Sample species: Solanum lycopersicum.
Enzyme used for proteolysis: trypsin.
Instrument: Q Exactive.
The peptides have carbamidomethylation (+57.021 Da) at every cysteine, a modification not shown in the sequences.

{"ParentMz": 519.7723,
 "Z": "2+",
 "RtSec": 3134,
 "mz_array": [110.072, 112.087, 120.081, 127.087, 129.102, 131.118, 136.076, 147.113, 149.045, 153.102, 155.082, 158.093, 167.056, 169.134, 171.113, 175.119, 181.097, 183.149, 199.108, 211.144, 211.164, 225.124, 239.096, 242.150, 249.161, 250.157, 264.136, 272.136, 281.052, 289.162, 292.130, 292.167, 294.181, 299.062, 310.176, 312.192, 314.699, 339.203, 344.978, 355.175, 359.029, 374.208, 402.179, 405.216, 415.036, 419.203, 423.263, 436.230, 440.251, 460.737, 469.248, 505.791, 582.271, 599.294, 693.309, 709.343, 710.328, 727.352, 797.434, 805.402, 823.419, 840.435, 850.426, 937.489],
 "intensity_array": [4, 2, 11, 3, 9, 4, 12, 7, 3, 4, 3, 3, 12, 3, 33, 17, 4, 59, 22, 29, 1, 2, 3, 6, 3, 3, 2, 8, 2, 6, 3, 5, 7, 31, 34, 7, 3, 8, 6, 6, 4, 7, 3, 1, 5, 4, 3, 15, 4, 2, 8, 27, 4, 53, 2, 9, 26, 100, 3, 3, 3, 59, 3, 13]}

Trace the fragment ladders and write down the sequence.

With m/z 519.7723 and charge 2+, the precursor has a neutral mass of 1037.530 Da.

y series read C-terminus first; origin at water plus a proton (19.018):
y1 175.119: +156.101 = R
y2 289.162: +114.043 = N
y3 436.230: +147.068 = F
y4 599.294: +163.064 = Y
y5 727.352: +128.058 = Q
y6 840.435: +113.083 = L/I
y7 937.489: +97.054 = P
From the last y ion up to MH+: 101.05 = T

b fragments, read from the N-terminus, starting with one proton (1.007):
b2 199.108: +198.101 = a gap that could be P + T
b3 312.192: +113.084 = L/I
b4 440.251: +128.059 = Q

TPIQYFNR, calculated mass 1037.529 Da, is the peptide that was matched. Caveat: nothing in these steps tells L from I.

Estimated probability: 99%
What each peak is: 175.119 [y1], 289.162 [y2], 436.230 [y3], 599.294 [y4], 727.352 [y5], 840.435 [y6], 937.489 [y7], 469.248 [y7++], 199.108 [b2], 312.192 [b3], 440.251 [b4], 158.093 [y1-NH3], 272.136 [y2-NH3], 419.203 [y3-NH3], 582.271 [y4-NH3], 710.328 [y5-NH3], 460.737 [y7-NH3++], 181.097 [b2-H2O], 294.181 [b3-H2O], 171.113 [a2], 183.149 [internal-PI-CO], 211.144 [internal-PI], 242.150 [internal-IQ], 264.136 [internal-QY-CO], 292.130 [internal-QY], 339.203 [internal-PIQ], 405.216 [internal-IQY], 112.087 [Imm-R-NH3], 120.081 [Imm-F], 136.076 [Imm-Y]